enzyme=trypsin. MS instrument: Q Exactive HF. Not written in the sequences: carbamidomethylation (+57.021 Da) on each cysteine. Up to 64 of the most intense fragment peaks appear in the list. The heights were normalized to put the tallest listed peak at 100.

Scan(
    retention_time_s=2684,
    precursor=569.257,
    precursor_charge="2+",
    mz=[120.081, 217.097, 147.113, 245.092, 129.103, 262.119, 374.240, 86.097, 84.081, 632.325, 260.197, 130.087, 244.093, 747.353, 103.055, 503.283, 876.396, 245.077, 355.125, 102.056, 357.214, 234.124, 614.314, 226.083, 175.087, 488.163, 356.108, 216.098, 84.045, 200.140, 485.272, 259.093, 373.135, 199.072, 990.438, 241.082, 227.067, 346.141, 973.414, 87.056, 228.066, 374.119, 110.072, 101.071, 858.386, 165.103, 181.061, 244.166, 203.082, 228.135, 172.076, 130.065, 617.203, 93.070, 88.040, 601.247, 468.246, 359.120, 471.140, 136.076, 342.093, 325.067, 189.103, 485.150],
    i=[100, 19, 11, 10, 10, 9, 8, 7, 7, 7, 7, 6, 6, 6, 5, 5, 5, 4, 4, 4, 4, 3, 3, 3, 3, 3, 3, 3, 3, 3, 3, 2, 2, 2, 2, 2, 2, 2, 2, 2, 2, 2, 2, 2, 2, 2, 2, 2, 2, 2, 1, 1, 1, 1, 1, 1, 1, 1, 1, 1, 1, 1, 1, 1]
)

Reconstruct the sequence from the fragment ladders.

The neutral mass of the precursor (m/z 569.257, 2+) is 1136.499 Da.

From a start of water plus a proton (19.018), the y ions read from the C-terminal end:
y1 147.113: +128.095 = K
y2 260.197: +113.084 = L/I
y3 374.240: +114.043 = N
y4 503.283: +129.043 = E
y5 632.325: +129.042 = E
y6 747.353: +115.028 = D
y7 876.396: +129.043 = E
y8 990.438: +114.042 = N
Taking the last y ion from MH+ leaves 147.07 = F

The matching sequence is FNEDEENLK, which has a calculated mass of 1136.499 Da. The ladders do not distinguish L from I.

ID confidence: 99%
Assigned peaks: 84.045 -> Imm-E-H2O | 84.081 -> Imm-K-NH3 | 86.097 -> Imm-L/I | 87.056 -> Imm-N | 88.040 -> Imm-D | 102.056 -> Imm-E | 120.081 -> Imm-F | 129.103 -> y1-H2O | 130.087 -> y1-NH3 | 147.113 -> y1 | 200.140 -> internal NL-CO | 216.098 -> internal NE-CO | 226.083 -> internal NE-H2O | 227.067 -> internal ED-H2O | 228.135 -> internal NL | 234.124 -> a2 | 241.082 -> internal EE-H2O | 244.093 -> internal NE | 245.077 -> internal ED | 245.092 -> b2-NH3 | 259.093 -> internal EE | 260.197 -> y2 | 262.119 -> b2 | 355.125 -> internal EEN-H2O | 356.108 -> internal EDE-H2O | 357.214 -> y3-NH3 | 359.120 -> internal NED | 373.135 -> internal EEN | 374.119 -> internal EDE | 374.240 -> y3 | 485.272 -> y4-H2O | 488.163 -> internal NEDE | 503.283 -> y4 | 614.314 -> y5-H2O | 632.325 -> y5 | 747.353 -> y6 | 858.386 -> y7-H2O | 876.396 -> y7 | 973.414 -> y8-NH3 | 990.438 -> y8